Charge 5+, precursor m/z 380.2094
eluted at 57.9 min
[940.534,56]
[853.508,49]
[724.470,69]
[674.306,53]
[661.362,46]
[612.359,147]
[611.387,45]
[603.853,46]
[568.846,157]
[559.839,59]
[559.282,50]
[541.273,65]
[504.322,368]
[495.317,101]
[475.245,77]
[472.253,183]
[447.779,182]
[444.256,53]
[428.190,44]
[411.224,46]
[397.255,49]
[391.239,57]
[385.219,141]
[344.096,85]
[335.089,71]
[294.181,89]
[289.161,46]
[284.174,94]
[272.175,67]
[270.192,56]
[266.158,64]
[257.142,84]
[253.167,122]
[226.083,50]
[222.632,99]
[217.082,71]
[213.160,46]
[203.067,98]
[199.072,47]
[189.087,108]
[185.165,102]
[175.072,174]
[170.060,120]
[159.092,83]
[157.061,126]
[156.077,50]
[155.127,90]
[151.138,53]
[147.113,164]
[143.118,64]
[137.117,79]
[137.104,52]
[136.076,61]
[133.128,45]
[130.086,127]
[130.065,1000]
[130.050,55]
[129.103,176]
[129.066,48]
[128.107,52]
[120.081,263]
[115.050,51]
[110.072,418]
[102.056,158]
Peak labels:
147.113	y1+ +K
284.174	y2+ +H
397.255	y3+ +L
391.239	y6++ +RDI
447.779	y7++ +L
504.322	y8++ +L
568.846	y9++ +E
612.359	y10++ +S
270.192	b2+ +LR
385.219	b3+ +D
472.253	b4+ +S
559.282	b5+ +S
674.306	b6+ +D
129.103	y1-H2O+
130.086	y1-NH3+
495.317	y8-H2O++
559.839	y9-H2O++
603.853	y10-NH3++
661.362	y11-NH3++
253.167	b2-NH3+
541.273	b5-H2O+
444.256	a4+
102.056	immonium E
110.072	immonium H
Candidates:
  LRDSSDSELLRDILHK [99%]
Mods: none | Chemical formula: C80H137N25O28 | Theoretical neutral mass: 1896.0065 Da | Mass error: +2.2 ppm | Matched intensity: 44% | Cleavages seen: 12 of 15

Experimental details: Sampled organism(s): Homo sapiens. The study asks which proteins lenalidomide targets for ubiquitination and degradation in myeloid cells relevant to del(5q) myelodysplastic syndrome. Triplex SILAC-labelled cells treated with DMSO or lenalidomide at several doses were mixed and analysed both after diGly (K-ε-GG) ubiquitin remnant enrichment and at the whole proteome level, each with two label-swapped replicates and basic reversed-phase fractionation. The sample: extract: whole proteome; method: triplex SILAC (light/medium/heavy), basic reversed-phase fractionation, Q Exactive; silac mix: light DMSO, medium lenalidomide 1 uM, heavy lenalidomide 10 uM; fraction: 08. The protein sample was treated with trypsin for digestion. Fragmentation | HCD.